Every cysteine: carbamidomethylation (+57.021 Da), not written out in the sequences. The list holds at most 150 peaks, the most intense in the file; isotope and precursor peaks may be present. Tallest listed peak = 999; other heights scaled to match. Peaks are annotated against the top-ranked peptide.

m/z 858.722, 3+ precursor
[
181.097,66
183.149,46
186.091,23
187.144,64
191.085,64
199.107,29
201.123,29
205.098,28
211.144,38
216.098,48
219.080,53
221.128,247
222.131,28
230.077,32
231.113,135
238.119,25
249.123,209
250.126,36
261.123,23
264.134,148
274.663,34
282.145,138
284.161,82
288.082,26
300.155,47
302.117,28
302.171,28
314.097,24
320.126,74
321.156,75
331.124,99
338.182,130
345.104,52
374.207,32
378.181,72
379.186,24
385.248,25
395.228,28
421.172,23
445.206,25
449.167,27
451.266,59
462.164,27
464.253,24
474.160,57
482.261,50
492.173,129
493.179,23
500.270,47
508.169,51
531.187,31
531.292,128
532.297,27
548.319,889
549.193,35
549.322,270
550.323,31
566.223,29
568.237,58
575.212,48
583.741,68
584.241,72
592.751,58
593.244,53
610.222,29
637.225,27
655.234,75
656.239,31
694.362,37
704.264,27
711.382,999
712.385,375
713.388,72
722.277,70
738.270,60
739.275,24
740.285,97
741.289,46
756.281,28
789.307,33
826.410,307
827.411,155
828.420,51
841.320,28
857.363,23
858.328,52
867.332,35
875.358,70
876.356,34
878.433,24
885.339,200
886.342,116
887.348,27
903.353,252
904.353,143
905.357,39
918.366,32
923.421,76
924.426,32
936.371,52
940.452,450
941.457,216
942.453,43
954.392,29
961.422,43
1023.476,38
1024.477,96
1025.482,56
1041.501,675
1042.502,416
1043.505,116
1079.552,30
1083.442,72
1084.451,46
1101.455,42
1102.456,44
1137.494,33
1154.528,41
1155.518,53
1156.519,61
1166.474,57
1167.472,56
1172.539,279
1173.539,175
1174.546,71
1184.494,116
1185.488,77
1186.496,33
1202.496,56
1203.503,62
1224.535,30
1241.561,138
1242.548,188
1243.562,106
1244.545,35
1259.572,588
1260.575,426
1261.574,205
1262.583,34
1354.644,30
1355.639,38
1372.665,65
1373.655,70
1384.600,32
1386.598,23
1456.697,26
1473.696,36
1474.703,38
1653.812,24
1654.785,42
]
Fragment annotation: 181.10 is PT-H2O internal | 183.15 is PI-CO internal | 191.09 is SM-CO internal | 199.11 is PT internal | 201.12 is IS internal | 205.10 is FG internal | 211.14 is PI internal | 216.10 is TN internal | 219.08 is SM internal | 221.13 is a2 | 222.13 is a2 13C | 230.08 is ND internal | 231.11 is b2-H2O | 249.12 is b2 | 250.13 is b2 13C | 261.12 is YP internal | 274.66 is y4++ | 282.15 is PTT-H2O internal | 284.16 is TIS-H2O internal | 288.08 is DGD internal | 300.16 is PTT internal | 302.17 is TIS internal | 320.13 is FGD internal | 321.16 is y2-NH3 | 331.12 is TND internal | 338.18 is y2 | 345.10 is GDGD internal | 374.21 is YPI internal | 378.18 is b3-H2O | 379.19 is b3-H2O 13C | 421.17 is TFGD internal | 451.27 is y3 | 462.16 is MTND internal | 500.27 is PTTIS internal | 531.29 is y4-NH3 | 532.30 is y4-NH3 13C | 548.32 is y4 | 549.32 is y4 13C | 550.32 is y4 13C2 | 568.24 is b5 | 694.36 is y5-NH3 | 711.38 is y5 | 712.39 is y5 13C | 713.39 is y5 13C2 | 722.28 is b7-H2O | 740.29 is b7 | 741.29 is b7 13C | 826.41 is y6 | 827.41 is y6 13C | 828.42 is y6 13C2 | 875.36 is a8 | 876.36 is a8 13C | 885.34 is b8-H2O | 886.34 is b8-H2O 13C | 887.35 is b8-H2O 13C2 | 903.35 is b8 | 904.35 is b8 13C | 905.36 is b8 13C2 | 923.42 is y7-NH3 | 924.43 is y7-NH3 13C | 940.45 is y7 | 941.46 is y7 13C | 942.45 is y7 13C2 | 1024.48 is y8-NH3 | 1025.48 is y8-NH3 13C | 1041.50 is y8 | 1042.50 is y8 13C | 1043.51 is y8 13C2 | 1083.44 is b10-H2O | 1084.45 is b10-H2O 13C | 1101.46 is b10 | 1102.46 is b10 13C | 1154.53 is y9-H2O | 1155.52 is y9-NH3 | 1156.52 is y9-NH3 13C | 1172.54 is y9 | 1173.54 is y9 13C | 1174.55 is y9 13C2 | 1184.49 is b11-H2O | 1185.49 is b11-H2O 13C | 1186.50 is b11-H2O 13C2 | 1202.50 is b11 | 1203.50 is b11 13C | 1241.56 is y10-H2O | 1242.55 is y10-NH3 | 1243.56 is y10-NH3 13C | 1259.57 is y10 | 1260.58 is y10 13C | 1261.57 is y10 13C2 | 1262.58 is y10 13C3 | 1354.64 is y11-H2O | 1355.64 is y11-NH3 | 1372.67 is y11 | 1384.60 is b13-H2O | 1473.70 is y12 | 1474.70 is y12 13C | 1654.79 is y14-NH3
Likeliest peptide: FTFGDGDYPTTISMTNDYPIYR (0.99)
Mods: none
Chemical formula: C117H164N26O38S
Calculated monoisotopic mass: 2573.1421 Da
Share of listed intensity explained: 84%
Backbone bonds with an ion: 15 of 21
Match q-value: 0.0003

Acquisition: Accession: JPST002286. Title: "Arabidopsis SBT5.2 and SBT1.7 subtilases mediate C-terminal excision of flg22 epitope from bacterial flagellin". Sample conditions: organism: Arabidopsis thaliana; strain: Columbia; material: native 2D gel piece of submerged culture medium; genotype: wild type; medium: B5 liquid medium with 1% sucrose; extract: in-gel Lys-C/trypsin digest; in-gel activity: highest active spot. Peptides were produced with trypsin as the protease. Fragmentation by HCD; spectra measured on Q Exactive.